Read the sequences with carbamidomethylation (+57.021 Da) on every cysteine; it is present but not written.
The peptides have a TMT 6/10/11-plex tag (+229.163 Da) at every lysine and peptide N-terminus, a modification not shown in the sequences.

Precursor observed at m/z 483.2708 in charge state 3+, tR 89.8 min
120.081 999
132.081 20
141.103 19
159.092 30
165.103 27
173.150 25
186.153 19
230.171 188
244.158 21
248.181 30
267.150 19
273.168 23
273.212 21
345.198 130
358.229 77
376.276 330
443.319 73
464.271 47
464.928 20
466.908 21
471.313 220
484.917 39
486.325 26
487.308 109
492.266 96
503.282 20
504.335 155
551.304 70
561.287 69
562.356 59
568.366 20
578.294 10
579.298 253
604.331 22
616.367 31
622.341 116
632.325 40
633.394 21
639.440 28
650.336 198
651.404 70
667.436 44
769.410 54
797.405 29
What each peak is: {"120.081": "Imm-F", "230.171": "whole tag", "244.158": "y2-NH3²⁺", "345.198": "b1", "376.276": "y1", "464.271": "a2", "486.325": "y2-H2O", "487.308": "y2-NH3", "492.266": "b2", "504.335": "y2", "551.304": "a3", "561.287": "b3-H2O", "579.298": "b3", "622.341": "a4", "632.325": "b4-H2O", "650.336": "b4", "651.404": "y3", "769.410": "a5", "797.405": "b5"}
Putative peptide: DFSAFFQK (99%)
Mods: only the fixed ones | Elemental formula: C64[13C]8H104N12[15N]2O17 | Calculated mass: 1446.7913 Da | Backbone bonds with an ion: 7 of 7 | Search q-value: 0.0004 | Protein: Mitochondrial proton/calcium exchanger protein (Letm1, Q9Z2I0) | Location: 284-291 | Precursor neutral mass: 1446.791 Da | Residues the ladder does not order: none
Likely interfering peptide: AGIPVFAWK, charge 3, m/z 482.97; its peaks: b2 358.229, b3 471.313, y2 562.356, b4 568.366, y3 633.394, b5 667.436

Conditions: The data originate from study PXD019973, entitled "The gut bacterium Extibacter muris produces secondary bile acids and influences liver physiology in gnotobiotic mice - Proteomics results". Sample origin: Mus musculus. Recorded for this sample: material: liver. Protease: trypsin. MS instrument: Q Exactive HF.